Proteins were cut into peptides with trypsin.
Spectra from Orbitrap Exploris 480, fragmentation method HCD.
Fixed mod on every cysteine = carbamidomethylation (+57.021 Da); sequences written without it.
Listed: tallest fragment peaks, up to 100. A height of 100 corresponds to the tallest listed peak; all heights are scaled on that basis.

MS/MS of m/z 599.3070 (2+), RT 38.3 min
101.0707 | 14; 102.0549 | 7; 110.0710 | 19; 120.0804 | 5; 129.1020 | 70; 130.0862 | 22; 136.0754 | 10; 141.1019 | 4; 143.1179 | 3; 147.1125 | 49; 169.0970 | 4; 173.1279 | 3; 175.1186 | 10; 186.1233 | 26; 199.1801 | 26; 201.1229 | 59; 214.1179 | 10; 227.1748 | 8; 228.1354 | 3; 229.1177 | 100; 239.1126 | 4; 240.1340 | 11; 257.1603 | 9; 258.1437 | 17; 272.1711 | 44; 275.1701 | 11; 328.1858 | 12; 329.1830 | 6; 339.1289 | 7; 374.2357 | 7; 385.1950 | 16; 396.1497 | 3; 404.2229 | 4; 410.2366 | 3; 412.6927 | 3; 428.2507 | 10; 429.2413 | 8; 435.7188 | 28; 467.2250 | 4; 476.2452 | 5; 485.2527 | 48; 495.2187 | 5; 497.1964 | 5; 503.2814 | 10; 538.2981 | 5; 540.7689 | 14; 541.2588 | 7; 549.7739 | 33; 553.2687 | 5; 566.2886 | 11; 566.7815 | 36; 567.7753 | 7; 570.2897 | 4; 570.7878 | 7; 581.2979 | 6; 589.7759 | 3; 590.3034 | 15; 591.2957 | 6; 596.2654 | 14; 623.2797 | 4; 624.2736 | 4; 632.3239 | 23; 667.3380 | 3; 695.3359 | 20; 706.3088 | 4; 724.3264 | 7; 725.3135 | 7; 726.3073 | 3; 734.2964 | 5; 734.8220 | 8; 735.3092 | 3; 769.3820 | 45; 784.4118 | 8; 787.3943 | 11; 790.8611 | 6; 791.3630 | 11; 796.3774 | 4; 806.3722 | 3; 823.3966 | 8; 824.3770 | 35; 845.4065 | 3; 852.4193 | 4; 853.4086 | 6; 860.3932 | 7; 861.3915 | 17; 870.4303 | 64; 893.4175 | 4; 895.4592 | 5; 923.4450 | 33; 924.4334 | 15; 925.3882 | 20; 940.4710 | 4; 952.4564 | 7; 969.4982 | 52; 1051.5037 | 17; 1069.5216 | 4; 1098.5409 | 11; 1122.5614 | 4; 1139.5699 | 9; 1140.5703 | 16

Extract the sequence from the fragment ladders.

The neutral mass calculated from the precursor m/z 599.3070 and charge 2+ is 1196.599 Da.

y series, read from the C-terminus, starting from water plus a proton (19.018):
y1 147.1125: +128.0947 = K
y2 275.1701: +128.0576 = Q
y3 374.2357: +99.0656 = V
y4 503.2814: +129.0457 = E
y5 632.3239: +129.0425 = E
y6 769.3820: +137.0581 = H
y7 870.4303: +101.0483 = T
y8 969.4982: +99.0679 = V
y9 1098.5409: +129.0427 = E
Last y ion to whole peptide (MH+): 99.07 = V

b ions, from the N-terminus, starting at a proton (1.007):
b2 229.1177: +228.1104 = a gap, perhaps D + L/I, or E + V, or M + P
b3 328.1858: +99.0681 = V
b5 566.2886: +238.1028 = a gap, perhaps H + T
b6 695.3359: +129.0473 = E
b7 824.3770: +129.0411 = E
b8 923.4450: +99.0680 = V
b9 1051.5037: +128.0587 = Q
Interval from the last b ion to the full peptide (MH+ less H2O): 128.09 = K

The matched peptide reads VEVTHEEVQK and has a calculated mass of 1196.604 Da.

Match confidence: 99%
Peak annotations: 101.0707: Q immonium; 102.0549: E immonium; 110.0710: H immonium; 129.1020: y1-H2O+; 130.0862: y1-NH3+; 147.1125: y1+; 201.1229: a2+; 228.1354: int(VQ); 229.1177: b2+; 239.1126: int(TH); 257.1603: y2-H2O+; 258.1437: y2-NH3+; 275.1701: y2+; 328.1858: b3+; 374.2357: y3+; 385.1950: y6++; 396.1497: int(HEE); 412.6927: b7++; 435.7188: y7++; 467.2250: int(EVTH); 476.2452: y8-H2O++; 485.2527: y8++; 495.2187: int(HEEV); 497.1964: int(THEE); 503.2814: y4+; 538.2981: a5+; 540.7689: y9-H2O++; 541.2588: y9-NH3++; 549.7739: y9++; 566.2886: b5+; 590.3034: parent-H2O++; 632.3239: y5+; 667.3380: a6+; 695.3359: b6+; 769.3820: y6+; 796.3774: a7+; 806.3722: b7-H2O+; 824.3770: b7+; 852.4193: y7-H2O+; 853.4086: y7-NH3+; 870.4303: y7+; 923.4450: b8+; 969.4982: y8+; 1051.5037: b9+; 1098.5409: y9+